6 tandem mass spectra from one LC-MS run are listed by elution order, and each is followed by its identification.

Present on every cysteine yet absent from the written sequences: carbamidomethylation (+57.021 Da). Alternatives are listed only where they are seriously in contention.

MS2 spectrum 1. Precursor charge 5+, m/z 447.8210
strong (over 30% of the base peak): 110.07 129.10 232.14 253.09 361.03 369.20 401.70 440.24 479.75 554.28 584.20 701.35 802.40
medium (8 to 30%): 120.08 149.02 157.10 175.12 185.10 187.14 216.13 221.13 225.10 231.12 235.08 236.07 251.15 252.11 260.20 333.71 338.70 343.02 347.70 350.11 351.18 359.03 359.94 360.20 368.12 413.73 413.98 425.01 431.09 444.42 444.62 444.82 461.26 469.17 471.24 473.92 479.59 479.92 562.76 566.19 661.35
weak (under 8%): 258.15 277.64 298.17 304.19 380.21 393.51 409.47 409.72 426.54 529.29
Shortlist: {"DHDTDSKHNKVGVTFNAHGR": 0.99}
Precursor error: +4.9 ppm | Bonds covered: 14 of 19 | Order taken from the database: D1-H2, S6-K7, H8-K10, G12-V13
Ion assignments:
  253.09 b2
  129.10 internal VG-CO
  554.28 y5
  584.20 b5
  369.20 y3
  401.70 y7++
  110.07 Imm-H
  232.14 y2
  802.40 y7
  479.75 y9++
  440.24 y4
  701.35 y6
  479.92 y13+++ isotope
  479.59 y13+++
  120.08 Imm-F
  566.19 b5-H2O
  368.12 b3
  157.10 internal VG
  469.17 b4
  185.10 y3++
  225.10 a2
  351.18 y6++
  444.42 precursor-NH3^5
  216.13 internal SK
  444.62 precursor-NH3^5 isotope
  471.24 y9-NH3++
  175.12 y1
  350.11 b3-H2O
  444.82 precursor-NH3^5 2nd isotope
  252.11 internal HN
  426.54 b11+++
  277.64 y5++
  393.51 b10+++
  258.15 internal GVT
  529.29 y10++
  380.21 internal KHN

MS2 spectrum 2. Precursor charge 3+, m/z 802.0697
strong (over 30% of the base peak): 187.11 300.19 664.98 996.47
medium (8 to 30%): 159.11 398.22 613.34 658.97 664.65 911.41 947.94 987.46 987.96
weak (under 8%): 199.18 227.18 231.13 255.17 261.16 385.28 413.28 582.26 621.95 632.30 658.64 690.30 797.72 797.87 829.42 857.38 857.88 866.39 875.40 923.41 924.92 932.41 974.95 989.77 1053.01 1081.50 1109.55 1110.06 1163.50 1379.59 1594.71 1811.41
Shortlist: {"SVLIPPTETNRDHDTDSKHNK": 0.90}
Precursor error: +3.9 ppm | Bonds covered: 9 of 20 | Order taken from the database: S1-V2, P6-D12, H13-D14, T15-D16, S17-K18, N20-K21
Ion assignments:
  996.47 y17++
  300.19 b3
  187.11 b2
  987.96 y17-NH3++
  159.11 a2
  987.46 y17-H2O++
  947.94 y16++
  613.34 y5
  398.22 y3
  199.18 internal LI-CO
  1081.50 y9
  829.42 y7
  385.28 a4
  413.28 b4
  1110.06 y19++ isotope
  1053.01 y18++
  1109.55 y19++
  261.16 y2
  227.18 internal LI

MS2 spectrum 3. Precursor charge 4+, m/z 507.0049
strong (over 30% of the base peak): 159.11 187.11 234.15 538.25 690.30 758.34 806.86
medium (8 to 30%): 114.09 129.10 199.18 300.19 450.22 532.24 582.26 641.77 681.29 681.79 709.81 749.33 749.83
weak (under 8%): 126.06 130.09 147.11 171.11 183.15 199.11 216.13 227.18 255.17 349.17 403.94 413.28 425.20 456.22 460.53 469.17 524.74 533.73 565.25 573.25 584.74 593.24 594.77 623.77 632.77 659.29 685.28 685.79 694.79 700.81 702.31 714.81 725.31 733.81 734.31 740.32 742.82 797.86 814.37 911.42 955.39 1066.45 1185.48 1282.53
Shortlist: {"SVLIPPTETNRDHDTDSK": 0.99}
Precursor error: +4.7 ppm | Bonds covered: 13 of 17 | Order taken from the database: S1-V2, T9-D12
Ion assignments:
  159.11 a2
  538.25 y14+++
  234.15 y2
  758.34 y13++
  187.11 b2
  806.86 y14++
  199.18 internal LI-CO
  300.19 b3
  129.10 y1-H2O
  450.22 y4
  709.81 y12++
  749.83 y13-NH3++
  749.33 y13-H2O++
  797.86 y14-H2O++
  216.13 y2-H2O
  702.31 y6
  147.11 y1
  227.18 internal LI
  659.29 y11++
  130.09 y1-NH3
  700.81 y12-H2O++
  565.25 y5
  199.11 internal PT
  171.11 internal PT-CO
  594.77 y10++
  469.17 internal DHDT
  413.28 b4
  349.17 y3
  685.28 y6-NH3
  425.20 internal PPTE

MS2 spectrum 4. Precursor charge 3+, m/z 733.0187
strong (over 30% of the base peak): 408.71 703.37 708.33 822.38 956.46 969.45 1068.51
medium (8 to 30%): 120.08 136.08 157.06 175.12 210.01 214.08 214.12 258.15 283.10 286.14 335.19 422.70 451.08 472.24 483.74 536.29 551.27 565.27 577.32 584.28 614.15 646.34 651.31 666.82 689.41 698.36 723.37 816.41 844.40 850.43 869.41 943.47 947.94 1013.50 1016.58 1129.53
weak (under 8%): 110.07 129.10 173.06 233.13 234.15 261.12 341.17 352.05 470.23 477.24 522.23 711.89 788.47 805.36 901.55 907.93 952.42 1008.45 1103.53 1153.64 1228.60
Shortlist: {"N(deam)GLPSERNPYVFNGDFVDR": 0.99}
Precursor error: +4.9 ppm | Bonds covered: 12 of 18 | Order taken from the database: N1-G2, S5-N8, F16-D18
Ion assignments:
  956.46 y16++
  969.45 y8
  822.38 y7
  708.33 y6
  1068.51 y9
  536.29 y4
  175.12 y1
  120.08 Imm-F
  869.41 b8
  947.94 y16-NH3++
  258.15 a3
  136.08 Imm-Y
  565.27 b10++
  1129.53 b10
  483.74 b9++
  584.28 internal PSERN
  651.31 y5
  286.14 b3
  1228.60 b11
  907.93 y15++
  952.42 y8-NH3
  173.06 b2
  805.36 y7-NH3
  261.12 internal PY
  233.13 internal PY-CO

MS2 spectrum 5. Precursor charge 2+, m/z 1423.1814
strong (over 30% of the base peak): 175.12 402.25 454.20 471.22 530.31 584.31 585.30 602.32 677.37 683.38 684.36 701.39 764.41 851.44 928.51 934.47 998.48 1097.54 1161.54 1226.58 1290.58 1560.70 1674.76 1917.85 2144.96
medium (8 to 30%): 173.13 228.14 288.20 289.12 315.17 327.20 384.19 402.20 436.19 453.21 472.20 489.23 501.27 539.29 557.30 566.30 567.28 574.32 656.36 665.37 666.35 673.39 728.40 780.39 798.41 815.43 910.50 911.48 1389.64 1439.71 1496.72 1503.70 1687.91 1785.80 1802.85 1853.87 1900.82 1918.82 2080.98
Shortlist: {"SLSSNLVNIDQNGNVEYM(ox)SSFQNIR": 0.98}
Precursor error: +4.7 ppm | Bonds covered: 18 of 24 | Order taken from the database: S1-N5, D10-Q11, N12-G13
Ion assignments:
  851.44 y7
  584.31 b6-H2O
  1290.58 y10
  1161.54 y9
  402.25 y3
  530.31 y4
  175.12 y1
  602.32 b6
  677.37 y5
  998.48 y8
  764.41 y6
  471.22 b5-H2O
  1917.85 y16
  585.30 b6-NH3
  928.51 b9
  1097.54 y9-CH4SO
  1226.58 y10-CH4SO
  2144.96 y18
  701.39 b7
  683.38 b7-H2O
  934.47 y8-CH4SO
  684.36 b7-NH3
  1674.76 y14
  402.20 internal LSSN
  472.20 b5-NH3
  288.20 y2
  315.17 internal SNL
  1389.64 y11
  327.20 internal NLV
  911.48 b9-NH3
  815.43 b8
  489.23 b5
  2080.98 y18-CH4SO
  1900.82 y16-NH3
  1496.72 y13-CH4SO
  289.12 internal SSN
  910.50 b9-H2O
  1785.80 y15-NH3
  173.13 a2
  228.14 internal NL
  673.39 a7
  1503.70 y12
  574.32 a6

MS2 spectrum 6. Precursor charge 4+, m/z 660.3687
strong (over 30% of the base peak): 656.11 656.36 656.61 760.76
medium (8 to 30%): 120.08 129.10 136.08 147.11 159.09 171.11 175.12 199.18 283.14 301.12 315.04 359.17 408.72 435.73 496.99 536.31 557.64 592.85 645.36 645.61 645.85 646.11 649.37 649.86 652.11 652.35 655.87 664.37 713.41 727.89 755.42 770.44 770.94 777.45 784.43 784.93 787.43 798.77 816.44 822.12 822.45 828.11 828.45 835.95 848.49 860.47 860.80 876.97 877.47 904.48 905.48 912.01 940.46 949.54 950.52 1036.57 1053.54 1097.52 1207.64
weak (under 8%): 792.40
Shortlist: {"RSDTSLRAALIIQNWYRGYKAR": 0.90}
Precursor error: +7.8 ppm | Bonds covered: 8 of 21 | Order taken from the database: S2-D3, T4-R7, A8-L10, I12-Q13, W15-A21
Ion assignments:
  656.36 precursor-NH3++++ isotope
  656.61 precursor-NH3++++ 2nd isotope
  656.11 precursor-NH3++++
  760.76 y19+++
  359.17 b3
  136.08 Imm-Y
  175.12 y1
  727.89 y11++
  912.01 y15++
  784.93 y12++ isotope
  159.09 Imm-W
  816.44 b7
  713.41 b13++
  655.87 precursor-H2O++++
  592.85 b11++
  770.94 b14++ isotope
  784.43 y12++
  435.73 b8-NH3++
  828.11 y21+++
  536.31 b10++
  770.44 b14++
  822.12 b21+++
  408.72 b7++

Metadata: Origin (species): Homo sapiens. The peptides result from digestion with trypsin. The method of fragmentation was HCD.